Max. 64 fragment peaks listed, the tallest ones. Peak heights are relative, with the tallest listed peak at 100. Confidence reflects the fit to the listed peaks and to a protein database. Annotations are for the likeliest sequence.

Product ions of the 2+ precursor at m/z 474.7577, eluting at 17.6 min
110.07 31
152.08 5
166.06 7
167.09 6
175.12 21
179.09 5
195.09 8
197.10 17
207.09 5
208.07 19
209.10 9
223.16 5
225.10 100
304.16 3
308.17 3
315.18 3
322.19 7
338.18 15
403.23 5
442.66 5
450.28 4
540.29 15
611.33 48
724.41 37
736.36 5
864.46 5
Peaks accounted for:
y1	175.12
y5	611.33
y6	724.41
b2	225.10
b3	338.18
b2-H2O	207.09
a2	197.10
immonium H	110.07
Suggested sequence: HSLTHTPR (prob. 70%) or SHLTHTPR (prob. 20%)
Precursor neutral mass: 947.501 Da

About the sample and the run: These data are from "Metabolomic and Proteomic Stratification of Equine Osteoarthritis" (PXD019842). In terms of species, the sample is from Equus caballus. Sample conditions: material: synovial fluid; extract: ProteoMiner depleted. The peptides come from proteins digested with trypsin. MS/MS acquired on Q Exactive.